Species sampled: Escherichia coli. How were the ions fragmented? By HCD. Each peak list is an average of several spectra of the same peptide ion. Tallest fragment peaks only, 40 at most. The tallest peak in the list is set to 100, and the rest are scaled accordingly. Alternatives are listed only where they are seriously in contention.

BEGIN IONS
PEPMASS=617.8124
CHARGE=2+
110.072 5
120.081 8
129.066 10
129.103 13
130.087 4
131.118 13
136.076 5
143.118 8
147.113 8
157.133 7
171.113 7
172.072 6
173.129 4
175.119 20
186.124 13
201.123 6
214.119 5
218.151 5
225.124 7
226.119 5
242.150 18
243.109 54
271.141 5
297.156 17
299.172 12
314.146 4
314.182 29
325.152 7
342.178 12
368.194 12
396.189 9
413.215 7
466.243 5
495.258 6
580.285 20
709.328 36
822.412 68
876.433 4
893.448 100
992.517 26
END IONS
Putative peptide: AGNVALENSGFR (prob. 0.99)
Share of listed intensity explained: 74%
Protein: Catalase-peroxidase (katG, P13029)
Species: Escherichia coli
Stretches of unproven order: A1-G2, S9-F11
Assigned peaks:
175.119 → y1
466.243 → y4
580.285 → y5
709.328 → y6
822.412 → y7
893.448 → y8
992.517 → y9
129.066 → b2
243.109 → b3
342.178 → b4
413.215 → b5
325.152 → b4-NH3
396.189 → b5-NH3
314.182 → a4
143.118 → internal-VA-CO
171.113 → internal-VA
172.072 → internal-GN
186.124 → internal-NV-CO
214.119 → internal-NV
271.141 → internal-GNV
120.081 → imm F